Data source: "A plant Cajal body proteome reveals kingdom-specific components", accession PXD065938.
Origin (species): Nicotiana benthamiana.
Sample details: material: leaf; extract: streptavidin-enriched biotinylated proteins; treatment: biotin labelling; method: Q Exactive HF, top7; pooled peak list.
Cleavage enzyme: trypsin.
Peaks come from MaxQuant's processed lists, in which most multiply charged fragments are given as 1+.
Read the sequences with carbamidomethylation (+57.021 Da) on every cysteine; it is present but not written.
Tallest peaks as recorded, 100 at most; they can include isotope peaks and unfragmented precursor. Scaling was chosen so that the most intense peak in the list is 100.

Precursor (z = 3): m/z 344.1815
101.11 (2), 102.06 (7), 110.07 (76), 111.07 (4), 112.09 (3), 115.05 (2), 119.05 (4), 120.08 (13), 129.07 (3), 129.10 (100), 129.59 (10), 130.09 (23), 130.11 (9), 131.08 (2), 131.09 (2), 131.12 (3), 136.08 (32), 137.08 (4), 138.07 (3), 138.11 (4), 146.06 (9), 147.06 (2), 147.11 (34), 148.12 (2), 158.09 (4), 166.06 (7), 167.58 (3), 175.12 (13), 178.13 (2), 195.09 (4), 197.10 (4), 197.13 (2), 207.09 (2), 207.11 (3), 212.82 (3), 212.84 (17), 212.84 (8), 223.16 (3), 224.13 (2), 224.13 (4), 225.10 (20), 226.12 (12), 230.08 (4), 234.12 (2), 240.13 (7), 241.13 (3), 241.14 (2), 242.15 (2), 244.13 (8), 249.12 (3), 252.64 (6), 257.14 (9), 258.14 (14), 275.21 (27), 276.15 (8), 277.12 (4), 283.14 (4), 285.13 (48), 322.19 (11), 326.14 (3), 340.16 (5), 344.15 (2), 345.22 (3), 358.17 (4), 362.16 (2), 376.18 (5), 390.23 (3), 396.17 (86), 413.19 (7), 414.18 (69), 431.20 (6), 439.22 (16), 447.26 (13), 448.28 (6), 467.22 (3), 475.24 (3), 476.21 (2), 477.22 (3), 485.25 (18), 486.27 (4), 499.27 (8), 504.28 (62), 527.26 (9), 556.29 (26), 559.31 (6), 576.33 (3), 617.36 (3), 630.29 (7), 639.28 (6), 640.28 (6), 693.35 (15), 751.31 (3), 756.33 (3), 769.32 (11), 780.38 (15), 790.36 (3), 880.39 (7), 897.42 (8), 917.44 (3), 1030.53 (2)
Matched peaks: 101.11 [Imm-K], 102.06 [Imm-E], 110.07 [Imm-H], 111.07 [Imm-H isotope], 115.05 [internal GG], 120.08 [Imm-F], 129.10 [y1-H2O+], 129.59 [y2-NH3++], 130.09 [y1-NH3+], 130.11 [y1-H2O+ isotope], 131.09 [y1-NH3+ isotope], 138.11 [y2++], 147.11 [y1+], 148.12 [y1+ isotope], 224.13 [y4++], 230.08 [internal GGD], 244.13 [y5-NH3++], 249.12 [internal FE-CO], 252.64 [y5++], 257.14 [a2+], 275.21 [y2+], 277.12 [internal FE], 285.13 [b2+], 358.17 [internal GGDK], 390.23 [y3+], 396.17 [b3-H2O+], 414.18 [b3+], 447.26 [y4+], 486.27 [y5-H2O+], 499.27 [a4+], 504.28 [y5+], 527.26 [b4+], 617.36 [y6+], 756.33 [b7+], 1030.53 [p+]
ID: HFEIGGDKK (99%)
PTMs: none
Formula: C46H71N13O14
Monoisotopic mass: 1029.5243 Da
Precursor mass error: -1.6 ppm
Explained intensity: 61%
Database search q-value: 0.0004
Residues the ladder does not order: H1-F2